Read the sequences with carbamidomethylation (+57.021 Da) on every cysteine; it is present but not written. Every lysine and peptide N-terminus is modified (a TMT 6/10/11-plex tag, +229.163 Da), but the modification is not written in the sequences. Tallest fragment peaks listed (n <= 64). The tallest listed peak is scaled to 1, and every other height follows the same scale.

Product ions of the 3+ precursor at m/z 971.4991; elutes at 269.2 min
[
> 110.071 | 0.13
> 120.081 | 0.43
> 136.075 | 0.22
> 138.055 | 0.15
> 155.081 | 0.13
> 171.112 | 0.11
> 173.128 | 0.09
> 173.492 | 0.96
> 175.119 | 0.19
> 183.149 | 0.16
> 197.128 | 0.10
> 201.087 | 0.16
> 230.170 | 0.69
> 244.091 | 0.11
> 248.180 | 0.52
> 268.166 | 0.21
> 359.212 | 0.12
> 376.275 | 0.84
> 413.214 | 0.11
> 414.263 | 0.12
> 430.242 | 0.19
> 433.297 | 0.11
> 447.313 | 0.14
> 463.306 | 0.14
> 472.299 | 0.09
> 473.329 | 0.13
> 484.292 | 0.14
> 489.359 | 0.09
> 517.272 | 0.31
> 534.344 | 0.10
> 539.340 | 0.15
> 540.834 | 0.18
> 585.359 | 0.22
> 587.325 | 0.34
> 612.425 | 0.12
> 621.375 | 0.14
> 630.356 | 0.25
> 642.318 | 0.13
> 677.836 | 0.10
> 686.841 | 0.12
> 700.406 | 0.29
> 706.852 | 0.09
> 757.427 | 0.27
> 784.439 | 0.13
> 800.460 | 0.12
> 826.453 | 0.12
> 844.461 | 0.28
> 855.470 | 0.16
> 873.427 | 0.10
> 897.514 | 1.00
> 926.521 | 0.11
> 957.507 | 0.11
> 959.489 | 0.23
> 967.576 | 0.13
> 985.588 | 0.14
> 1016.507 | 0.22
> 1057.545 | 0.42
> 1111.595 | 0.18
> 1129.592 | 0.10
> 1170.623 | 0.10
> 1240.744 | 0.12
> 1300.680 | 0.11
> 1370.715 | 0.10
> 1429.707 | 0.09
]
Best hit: ELDLGSN[+0.9840]GLGDAGIAELCPGLLSPASR
Probability correct: 99%
Modified residues: deamidation on N7
Formula: C121[13C]4H207N32[15N]O44S
Calculated monoisotopic mass: 2911.4800 Da
Precursor mass error: -1.6 ppm
Share of listed intensity explained: 44%
Cleavages seen: 19 of 26
Precursor neutral mass: 2911.475 Da
Order not fixed by the main ion series: G10-G13, A15-E16, G20-L21, P24-S26
Labelled peaks:
[
> 110.071 | 0.13 = unassigned
> 120.081 | 0.43 = unassigned
> 136.075 | 0.22 = unassigned
> 138.055 | 0.15 = unassigned
> 155.081 | 0.13 = unassigned
> 171.112 | 0.11 = unassigned
> 173.128 | 0.09 = unassigned
> 173.492 | 0.96 = unassigned
> 175.119 | 0.19 = y_1
> 183.149 | 0.16 = unassigned
> 197.128 | 0.10 = unassigned
> 201.087 | 0.16 = unassigned
> 230.170 | 0.69 = cleaved tag
> 244.091 | 0.11 = int(GDA)
> 248.180 | 0.52 = unassigned
> 268.166 | 0.21 = int(PGL)
> 359.212 | 0.12 = b_1
> 376.275 | 0.84 = unassigned
> 413.214 | 0.11 = y_4-NH3
> 414.263 | 0.12 = unassigned
> 430.242 | 0.19 = y_4
> 433.297 | 0.11 = unassigned
> 447.313 | 0.14 = unassigned
> 463.306 | 0.14 = unassigned
> 472.299 | 0.09 = b_2
> 473.329 | 0.13 = unassigned
> 484.292 | 0.14 = unassigned
> 489.359 | 0.09 = unassigned
> 517.272 | 0.31 = y_5
> 534.344 | 0.10 = unassigned
> 539.340 | 0.15 = unassigned
> 540.834 | 0.18 = unassigned
> 585.359 | 0.22 = unassigned
> 587.325 | 0.34 = b_3
> 612.425 | 0.12 = unassigned
> 621.375 | 0.14 = unassigned
> 630.356 | 0.25 = y_6
> 642.318 | 0.13 = unassigned
> 677.836 | 0.10 = unassigned
> 686.841 | 0.12 = unassigned
> 700.406 | 0.29 = b_4
> 706.852 | 0.09 = unassigned
> 757.427 | 0.27 = b_5
> 784.439 | 0.13 = unassigned
> 800.460 | 0.12 = y_8
> 826.453 | 0.12 = b_6-H2O
> 844.461 | 0.28 = b_6
> 855.470 | 0.16 = unassigned
> 873.427 | 0.10 = unassigned
> 897.514 | 1.00 = y_9
> 926.521 | 0.11 = unassigned
> 957.507 | 0.11 = unassigned
> 959.489 | 0.23 = b_7
> 967.576 | 0.13 = unassigned
> 985.588 | 0.14 = unassigned
> 1016.507 | 0.22 = b_8
> 1057.545 | 0.42 = y_10
> 1111.595 | 0.18 = unassigned
> 1129.592 | 0.10 = b_9
> 1170.623 | 0.10 = y_11
> 1240.744 | 0.12 = unassigned
> 1300.680 | 0.11 = unassigned
> 1370.715 | 0.10 = y_13
> 1429.707 | 0.09 = b_13
]

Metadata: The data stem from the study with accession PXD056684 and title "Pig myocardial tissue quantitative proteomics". Biological source: Sus scrofa domesticus. Experimental condition: strain: Large White; material: myocardial tissue. Enzyme: trypsin. Fragment spectra were generated by HCD and measured on Orbitrap Fusion.